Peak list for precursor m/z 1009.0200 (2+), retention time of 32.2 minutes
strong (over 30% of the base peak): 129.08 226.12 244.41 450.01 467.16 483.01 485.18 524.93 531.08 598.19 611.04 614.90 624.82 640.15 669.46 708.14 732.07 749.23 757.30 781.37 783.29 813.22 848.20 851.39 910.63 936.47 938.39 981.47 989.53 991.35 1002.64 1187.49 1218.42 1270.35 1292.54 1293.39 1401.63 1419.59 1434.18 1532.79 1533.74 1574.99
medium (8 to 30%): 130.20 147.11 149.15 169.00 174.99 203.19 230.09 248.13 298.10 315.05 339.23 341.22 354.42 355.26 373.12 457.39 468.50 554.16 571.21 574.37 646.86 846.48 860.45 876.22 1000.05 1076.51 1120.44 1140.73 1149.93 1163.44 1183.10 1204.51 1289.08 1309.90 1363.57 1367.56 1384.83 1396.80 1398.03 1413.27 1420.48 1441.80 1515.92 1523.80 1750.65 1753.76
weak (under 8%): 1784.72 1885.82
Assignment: AATQLLQSQAQQASSQQTK - very strong
Modifications: none; Formula: C82H141N27O32; Theoretical neutral mass: 2016.0236 Da; Mass error: +0.9 ppm; Intensity explained: 29%; Bond coverage: 9 of 18; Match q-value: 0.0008; Stretches of unproven order: T3-L5, Q7-S8, A10-Q11, A13-Q17
Peak assignments: {"1532.79": "y14", "749.23": "y7", "129.08": "y1-H2O", "938.39": "y17++", "1533.74": "y14 13C", "485.18": "b5", "813.22": "b8", "1419.59": "y13", "467.16": "b5-H2O", "226.12": "b3-H2O", "598.19": "b6", "1076.51": "y10", "248.13": "y2", "147.11": "y1", "1000.05": "precursor-H2O++", "355.26": "b4-NH3", "230.09": "y2-H2O", "1204.51": "y11", "457.39": "a5", "1420.48": "y13 13C", "860.45": "y8-NH3", "1140.73": "b11"}

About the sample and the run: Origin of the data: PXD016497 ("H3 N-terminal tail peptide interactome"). The sample under study is from Xenopus laevis. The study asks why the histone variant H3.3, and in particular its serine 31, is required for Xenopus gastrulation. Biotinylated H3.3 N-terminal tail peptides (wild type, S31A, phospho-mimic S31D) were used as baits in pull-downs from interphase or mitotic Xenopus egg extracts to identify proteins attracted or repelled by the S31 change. Recorded for this sample: material: egg extract; extract: biotinylated H3.3 N-terminal tail peptide pull-down, streptavidin beads. The protein sample was treated with trypsin for digestion. Instrument = Orbitrap Fusion; fragmentation = HCD. Expect fragment mass errors of up to 0.5 m/z.